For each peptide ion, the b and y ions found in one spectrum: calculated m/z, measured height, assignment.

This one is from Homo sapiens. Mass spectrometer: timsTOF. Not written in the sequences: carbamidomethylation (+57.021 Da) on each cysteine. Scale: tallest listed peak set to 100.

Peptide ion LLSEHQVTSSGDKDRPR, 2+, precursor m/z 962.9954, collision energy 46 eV
428.273 = 100 "y3"
580.309 = 71 "b5"
671.395 = 56 "y5"
708.367 = 48 "b6"
807.436 = 88 "b7"
1118.555 = 82 "y10"
1254.596 = 87 "b12"

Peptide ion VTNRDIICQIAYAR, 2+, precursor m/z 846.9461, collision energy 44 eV
471.267 = 56 "b4"
593.341 = 100 "y5"
699.378 = 51 "b6"
721.399 = 62 "y6"
881.430 = 55 "y7"
994.514 = 26 "y8"
1100.552 = 71 "b9"
1107.598 = 71 "y9"
1222.625 = 64 "y10"
1284.673 = 22 "b11"

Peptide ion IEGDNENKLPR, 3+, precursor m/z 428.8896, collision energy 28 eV
272.172 = 71 "y2"
385.256 = 31 "y3"
435.743 = 45 "y7++"
513.351 = 80 "y4"
521.767 = 100 "y9++"
586.289 = 68 "y10++"
627.394 = 72 "y5"
756.436 = 11 "y6"
870.479 = 91 "y7"

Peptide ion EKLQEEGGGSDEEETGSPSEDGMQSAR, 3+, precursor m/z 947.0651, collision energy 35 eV
333.188 = 72 "y3"
499.287 = 65 "b4"
539.235 = 97 "y10++"
582.751 = 86 "y11++"
611.262 = 100 "y12++"
630.273 = 92 "b12++"
726.307 = 66 "y14++"
759.316 = 85 "b14++"
764.336 = 68 "y7"
809.839 = 93 "b15++"
838.350 = 85 "b16++"
855.350 = 89 "y16++"
881.866 = 68 "b17++"
893.378 = 58 "y8"
980.410 = 42 "y9"
1038.430 = 42 "b20++"
1077.463 = 22 "y10"
1164.495 = 49 "y11"
1221.516 = 93 "y12"
1322.564 = 42 "y13"
1388.581 = 14 "b13"

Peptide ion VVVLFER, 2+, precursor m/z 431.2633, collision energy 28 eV
298.213 = 73 "b3"
451.230 = 100 "y3"
564.314 = 31 "y4"
663.382 = 59 "y5"
762.451 = 70 "y6"

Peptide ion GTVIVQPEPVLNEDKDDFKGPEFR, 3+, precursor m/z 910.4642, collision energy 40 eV
258.145 = 64 "b3"
322.187 = 48 "y2"
371.229 = 78 "b4"
470.297 = 46 "b5"
598.356 = 44 "b6"
605.304 = 24 "y5"
798.868 = 79 "y13++"
824.451 = 23 "b8"
855.410 = 43 "y14++"
953.471 = 39 "y16++"
995.495 = 49 "y8"
1017.992 = 42 "y17++"
1020.572 = 26 "b10"
1066.518 = 100 "y18++"
1130.548 = 40 "y19++"
1180.082 = 96 "y20++"
1236.624 = 45 "y21++"
1238.616 = 89 "y10"

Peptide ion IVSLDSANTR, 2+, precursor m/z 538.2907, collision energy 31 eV
461.247 = 38 "y4"
548.279 = 6 "y5"
663.306 = 58 "y6"
686.372 = 39 "b7"
776.390 = 98 "y7"
863.422 = 100 "y8"
962.490 = 40 "y9"

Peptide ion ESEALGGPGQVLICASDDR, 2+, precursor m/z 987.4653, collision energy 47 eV
290.146 = 60 "y2"
346.124 = 59 "b3"
417.162 = 46 "b4"
530.246 = 57 "b5"
563.242 = 51 "y5"
644.289 = 100 "b7"
723.273 = 58 "y6"
836.357 = 26 "y7"
926.421 = 78 "b10"
949.441 = 30 "y8"
1025.490 = 54 "b11"
1048.509 = 38 "y9"
1251.658 = 25 "b13"
1330.642 = 38 "y12"
1411.689 = 54 "b14"
1444.685 = 55 "y14"